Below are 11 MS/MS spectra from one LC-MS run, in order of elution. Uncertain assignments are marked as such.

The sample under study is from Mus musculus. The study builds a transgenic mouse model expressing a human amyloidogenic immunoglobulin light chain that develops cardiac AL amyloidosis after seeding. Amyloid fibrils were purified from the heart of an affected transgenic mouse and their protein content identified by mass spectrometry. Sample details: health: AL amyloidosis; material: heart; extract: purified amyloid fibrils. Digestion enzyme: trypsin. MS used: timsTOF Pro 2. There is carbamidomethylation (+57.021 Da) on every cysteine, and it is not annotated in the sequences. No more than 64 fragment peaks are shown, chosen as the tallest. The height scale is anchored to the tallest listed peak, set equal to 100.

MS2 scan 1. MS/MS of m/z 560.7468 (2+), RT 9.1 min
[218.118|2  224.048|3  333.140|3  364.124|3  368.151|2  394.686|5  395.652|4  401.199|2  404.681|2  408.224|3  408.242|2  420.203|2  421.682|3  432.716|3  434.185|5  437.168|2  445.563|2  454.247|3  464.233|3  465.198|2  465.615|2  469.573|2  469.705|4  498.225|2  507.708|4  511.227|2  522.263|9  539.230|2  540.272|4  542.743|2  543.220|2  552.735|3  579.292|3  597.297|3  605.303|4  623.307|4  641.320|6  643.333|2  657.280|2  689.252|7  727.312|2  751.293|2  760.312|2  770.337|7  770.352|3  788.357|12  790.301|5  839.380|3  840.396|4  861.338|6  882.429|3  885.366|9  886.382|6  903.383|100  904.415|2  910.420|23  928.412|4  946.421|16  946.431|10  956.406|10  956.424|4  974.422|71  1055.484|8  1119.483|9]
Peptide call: LTHTSTM[+15.9949]DAQ, probability 98%
Explained peaks:
ion	m/z
y3	333.140
b5	540.272
b6	641.320
b7	788.357
b7^2+	394.686
b8	903.383
b9	974.422
y7-18	751.293
b5-18	522.263
b6-18	623.307
b7-18	770.352
b8-64	839.380
b8-18	885.366
b9-64	910.420
b9-18	956.406
a9	946.421
TSTM[+15.9949] internal	437.168

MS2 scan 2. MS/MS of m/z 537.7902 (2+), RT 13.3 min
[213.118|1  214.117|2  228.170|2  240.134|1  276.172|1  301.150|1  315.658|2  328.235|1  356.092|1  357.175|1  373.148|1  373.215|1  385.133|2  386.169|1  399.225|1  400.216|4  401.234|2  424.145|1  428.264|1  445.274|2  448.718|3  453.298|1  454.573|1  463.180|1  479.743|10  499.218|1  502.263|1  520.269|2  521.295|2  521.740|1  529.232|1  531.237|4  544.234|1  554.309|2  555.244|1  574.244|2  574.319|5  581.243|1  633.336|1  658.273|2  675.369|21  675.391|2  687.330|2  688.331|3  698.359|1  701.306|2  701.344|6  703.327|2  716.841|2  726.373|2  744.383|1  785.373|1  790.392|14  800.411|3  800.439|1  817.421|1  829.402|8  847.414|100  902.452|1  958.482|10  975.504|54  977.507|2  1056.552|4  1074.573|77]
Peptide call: VKGN[+0.9840]TEGLQK, probability 99%
Explained peaks:
ion	m/z
y4	445.274
y5	574.319
y6	675.369
y7	790.392
y8	847.414
y9	975.504
b2	228.170
b4	400.216
b6^2+	315.658
b7	687.330
b8	800.411
y8-18	829.402
y9-17	958.482
y9-17^2+	479.743
precursor	1074.573
KGN[+0.9840] internal	301.150

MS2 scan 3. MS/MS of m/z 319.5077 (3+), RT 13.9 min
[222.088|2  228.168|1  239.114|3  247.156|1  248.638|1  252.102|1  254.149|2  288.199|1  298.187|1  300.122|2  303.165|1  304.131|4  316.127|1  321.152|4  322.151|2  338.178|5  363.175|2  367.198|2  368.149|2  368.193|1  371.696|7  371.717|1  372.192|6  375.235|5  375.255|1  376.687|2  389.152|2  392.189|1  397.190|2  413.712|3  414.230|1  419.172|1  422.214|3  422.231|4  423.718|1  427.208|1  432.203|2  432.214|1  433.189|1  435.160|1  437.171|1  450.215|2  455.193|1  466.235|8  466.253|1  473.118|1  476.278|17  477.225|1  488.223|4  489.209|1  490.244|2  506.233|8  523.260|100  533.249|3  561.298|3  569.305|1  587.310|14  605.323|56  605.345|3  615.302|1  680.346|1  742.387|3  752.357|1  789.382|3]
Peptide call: LTHETSIR, probability 99%
Explained peaks:
ion	m/z
y2	288.199
y3	375.235
y4	476.278
y5	605.323
y5^2+	303.165
y6	742.387
y6^2+	371.696
y7^2+	422.214
y5-18	587.310
y7-17^2+	413.712

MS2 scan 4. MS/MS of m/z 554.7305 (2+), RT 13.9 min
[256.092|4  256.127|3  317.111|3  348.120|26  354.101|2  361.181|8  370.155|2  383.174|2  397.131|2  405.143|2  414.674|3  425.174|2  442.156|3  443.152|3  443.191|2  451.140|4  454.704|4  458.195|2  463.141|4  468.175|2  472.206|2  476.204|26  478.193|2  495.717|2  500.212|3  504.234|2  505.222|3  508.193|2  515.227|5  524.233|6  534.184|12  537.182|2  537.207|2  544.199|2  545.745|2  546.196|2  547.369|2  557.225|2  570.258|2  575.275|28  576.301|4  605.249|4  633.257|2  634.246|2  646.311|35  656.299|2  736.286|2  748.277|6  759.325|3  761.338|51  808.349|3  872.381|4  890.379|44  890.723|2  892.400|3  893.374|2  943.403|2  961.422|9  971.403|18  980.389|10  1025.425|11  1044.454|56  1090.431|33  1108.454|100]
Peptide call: M[+15.9949]AEDAVDGER, probability 99%
Explained peaks:
ion	m/z
y3	361.181
y4	476.204
y5	575.275
y6	646.311
y7	761.338
y8	890.379
y9	961.422
b3	348.120
b4	463.141
b5	534.184
b6	633.257
b7	748.277
y4-18	458.195
y9-18	943.403
y9-18^2+	472.206
precursor	1108.454

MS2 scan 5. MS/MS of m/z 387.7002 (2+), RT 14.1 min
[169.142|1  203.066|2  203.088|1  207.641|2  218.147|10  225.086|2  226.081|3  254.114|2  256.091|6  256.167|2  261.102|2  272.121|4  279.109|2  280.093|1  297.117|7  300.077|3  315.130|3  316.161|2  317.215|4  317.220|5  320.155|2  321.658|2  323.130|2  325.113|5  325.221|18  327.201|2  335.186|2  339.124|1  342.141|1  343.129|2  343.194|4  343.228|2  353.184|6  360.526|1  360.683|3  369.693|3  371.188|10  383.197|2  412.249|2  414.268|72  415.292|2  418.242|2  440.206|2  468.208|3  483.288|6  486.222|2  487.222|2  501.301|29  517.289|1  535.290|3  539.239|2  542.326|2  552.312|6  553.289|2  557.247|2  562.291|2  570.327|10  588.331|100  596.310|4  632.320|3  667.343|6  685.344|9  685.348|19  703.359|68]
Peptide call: ADSSPVKA, probability 99%
Explained peaks:
ion	m/z
y2	218.147
y3	317.220
y4	414.268
y5	501.301
y6	588.331
y7	703.359
b6	557.247
b7	685.348
y5-18	483.288
y6-18	570.327
b3-18	256.091
b6-18	539.239
b7-18	667.343
DS internal	203.066
SSP-18 internal	254.114
SSP internal	272.121
PVK internal	325.221
SSPV internal	371.188

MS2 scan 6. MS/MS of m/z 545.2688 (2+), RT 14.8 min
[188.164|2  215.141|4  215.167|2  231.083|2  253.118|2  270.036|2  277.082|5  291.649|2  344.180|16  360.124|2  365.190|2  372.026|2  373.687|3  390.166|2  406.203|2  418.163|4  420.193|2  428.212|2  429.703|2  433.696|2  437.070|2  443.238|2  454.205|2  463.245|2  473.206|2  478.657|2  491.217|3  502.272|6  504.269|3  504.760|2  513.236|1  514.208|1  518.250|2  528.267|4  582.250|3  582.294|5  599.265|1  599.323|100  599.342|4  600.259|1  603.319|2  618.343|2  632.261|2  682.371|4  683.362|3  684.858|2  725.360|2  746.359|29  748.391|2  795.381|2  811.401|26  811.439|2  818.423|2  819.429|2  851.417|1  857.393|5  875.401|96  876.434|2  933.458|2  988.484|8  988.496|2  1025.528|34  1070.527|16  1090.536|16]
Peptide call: TIEM[+15.9949]PQQAR, probability 99%
Explained peaks:
ion	m/z
y4	502.272
y5	599.323
y6	746.359
y6^2+	373.687
y7	875.401
y8	988.484
b2	215.141
b3	344.180
b4	491.217
y5-17	582.294
y5-17^2+	291.649
y7-64	811.401
y7-18	857.393
b4-18	473.206
EM[+15.9949] internal	277.082
IEM[+15.9949] internal	390.166

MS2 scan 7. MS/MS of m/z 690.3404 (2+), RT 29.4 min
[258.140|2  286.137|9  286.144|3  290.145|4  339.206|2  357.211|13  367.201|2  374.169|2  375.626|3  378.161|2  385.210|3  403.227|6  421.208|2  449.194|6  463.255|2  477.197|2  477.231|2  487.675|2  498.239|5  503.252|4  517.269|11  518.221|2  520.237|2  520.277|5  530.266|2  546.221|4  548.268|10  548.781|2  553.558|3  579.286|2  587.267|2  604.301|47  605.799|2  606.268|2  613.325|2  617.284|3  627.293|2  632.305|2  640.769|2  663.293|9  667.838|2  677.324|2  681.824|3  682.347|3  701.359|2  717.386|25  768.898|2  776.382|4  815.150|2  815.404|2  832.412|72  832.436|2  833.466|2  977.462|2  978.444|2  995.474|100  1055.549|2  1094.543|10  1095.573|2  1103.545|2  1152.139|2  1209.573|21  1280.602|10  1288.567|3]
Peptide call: VADVYDISNIDR, probability 99%
Explained peaks:
ion	m/z
y2	290.145
y3	403.227
y4	517.269
y5	604.301
y6	717.386
y7	832.412
y8	995.474
y8^2+	498.239
y9	1094.543
y10	1209.573
y11	1280.602
b3	286.137
b4	385.210
b5	548.268
b6	663.293
b7	776.382
b9	977.462
y8-17	978.444
a3	258.140
a4	357.211
a5	520.277
precursor-17^2+	681.824
DVY internal	378.161

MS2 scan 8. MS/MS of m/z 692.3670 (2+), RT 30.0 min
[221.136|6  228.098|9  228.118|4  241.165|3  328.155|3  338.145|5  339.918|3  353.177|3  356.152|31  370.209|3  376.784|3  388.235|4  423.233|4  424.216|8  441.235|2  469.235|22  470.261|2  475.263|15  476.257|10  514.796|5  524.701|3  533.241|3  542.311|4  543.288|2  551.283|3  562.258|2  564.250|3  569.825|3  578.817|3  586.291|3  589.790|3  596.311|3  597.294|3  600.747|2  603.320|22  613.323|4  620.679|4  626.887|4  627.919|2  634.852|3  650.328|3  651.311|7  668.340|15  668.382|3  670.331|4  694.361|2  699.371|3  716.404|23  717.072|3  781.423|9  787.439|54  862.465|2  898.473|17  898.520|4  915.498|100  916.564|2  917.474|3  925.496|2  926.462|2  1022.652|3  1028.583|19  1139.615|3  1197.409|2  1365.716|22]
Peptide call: [+27.9949]-AQQIQALQSNVR, probability 85%
Explained peaks:
ion	m/z
y3	388.235
y4	475.263
y5	603.320
y6	716.404
y7	787.439
y8	915.498
y9	1028.583
y9^2+	514.796
y10^2+	578.817
b2	228.098
b3	356.152
b4	469.235
b5	597.294
b6	668.340
b7	781.423
y5-17	586.291
y6-17	699.371
y8-17	898.473
y10-17	1139.615
y10-18^2+	569.825
b3-18	338.145
b6-18	650.328
b6-17	651.311
a3	328.155
QQI internal	370.209

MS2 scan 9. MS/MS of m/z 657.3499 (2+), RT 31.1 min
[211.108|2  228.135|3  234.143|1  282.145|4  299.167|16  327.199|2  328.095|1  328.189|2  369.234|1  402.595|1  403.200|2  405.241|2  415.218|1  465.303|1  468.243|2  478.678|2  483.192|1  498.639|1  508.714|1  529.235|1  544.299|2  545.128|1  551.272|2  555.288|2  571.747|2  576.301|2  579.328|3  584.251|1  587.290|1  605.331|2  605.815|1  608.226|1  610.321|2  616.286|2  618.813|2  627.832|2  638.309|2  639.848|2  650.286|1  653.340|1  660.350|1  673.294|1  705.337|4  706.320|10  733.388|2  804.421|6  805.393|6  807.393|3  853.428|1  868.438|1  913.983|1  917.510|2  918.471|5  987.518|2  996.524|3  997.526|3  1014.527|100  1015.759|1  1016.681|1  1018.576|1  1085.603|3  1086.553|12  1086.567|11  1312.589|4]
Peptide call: NLAPLVEDVQ[+0.9840]SK, probability 35%
Explained peaks:
ion	m/z
y2	234.143
y6	706.320
y7	805.393
y7^2+	403.200
y8	918.471
y10	1086.567
b2	228.135
b3	299.167
y9-18	997.526
b2-17	211.108
b3-17	282.145

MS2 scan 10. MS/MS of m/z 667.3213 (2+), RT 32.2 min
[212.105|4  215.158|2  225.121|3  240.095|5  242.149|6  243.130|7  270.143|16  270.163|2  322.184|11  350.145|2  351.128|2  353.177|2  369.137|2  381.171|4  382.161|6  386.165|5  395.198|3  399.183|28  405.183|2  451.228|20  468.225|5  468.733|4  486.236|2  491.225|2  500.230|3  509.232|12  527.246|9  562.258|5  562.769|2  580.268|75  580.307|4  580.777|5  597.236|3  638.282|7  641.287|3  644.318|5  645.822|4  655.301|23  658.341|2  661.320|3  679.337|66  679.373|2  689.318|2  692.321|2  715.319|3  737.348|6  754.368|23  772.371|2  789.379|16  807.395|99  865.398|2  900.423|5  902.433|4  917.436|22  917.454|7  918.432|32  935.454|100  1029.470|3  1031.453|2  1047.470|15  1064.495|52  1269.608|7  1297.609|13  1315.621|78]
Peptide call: [+27.9949]-QLEQQVEEFR, probability 85%
Explained peaks:
ion	m/z
y2	322.184
y3	451.228
y4	580.268
y5	679.337
y6	807.395
y7	935.454
y7^2+	468.225
y8	1064.495
b2	270.143
b3	399.183
b4	527.246
b5	655.301
b6	754.368
y4-18	562.258
y5-18	661.320
y6-18	789.379
y6-18^2+	395.198
y7-18	917.436
y7-17	918.432
y8-17	1047.470
y9-17^2+	580.777
b3-18	381.171
b3-17	382.161
b4-18	509.232
b6-17	737.348
b7-18	865.398
a2	242.149
LE-18 internal	225.121
LE internal	243.130
EQQ internal	386.165

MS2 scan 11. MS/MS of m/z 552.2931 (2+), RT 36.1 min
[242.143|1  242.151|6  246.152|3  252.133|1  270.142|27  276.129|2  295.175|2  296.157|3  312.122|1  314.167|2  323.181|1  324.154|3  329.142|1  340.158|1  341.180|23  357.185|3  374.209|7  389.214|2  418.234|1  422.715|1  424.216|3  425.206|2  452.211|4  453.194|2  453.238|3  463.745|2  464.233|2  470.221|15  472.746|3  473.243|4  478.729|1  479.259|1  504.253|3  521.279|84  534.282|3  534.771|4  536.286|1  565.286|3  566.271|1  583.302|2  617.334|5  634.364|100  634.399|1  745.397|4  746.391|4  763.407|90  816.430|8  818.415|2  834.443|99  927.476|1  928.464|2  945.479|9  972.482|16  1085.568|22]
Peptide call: [+27.9949]-LQAEIFQAR, probability 80%
Explained peaks:
ion	m/z
y2	246.152
y3	374.209
y4	521.279
y5	634.364
y6	763.407
y7	834.443
b2	270.142
b3	341.180
b4	470.221
b5	583.302
y3-17	357.185
y4-17	504.253
y5-17	617.334
y6-18	745.397
y6-17	746.391
y7-18	816.430
y8-17	945.479
y8-18^2+	472.746
y8-17^2+	473.243
b2-18	252.133
b3-17	324.154
b4-18	452.211
b4-17	453.194
b5-18	565.286
b5-17	566.271
a2	242.151
AEI-18 internal	296.157
AEI internal	314.167
QAE internal	329.142
IFQ internal	389.214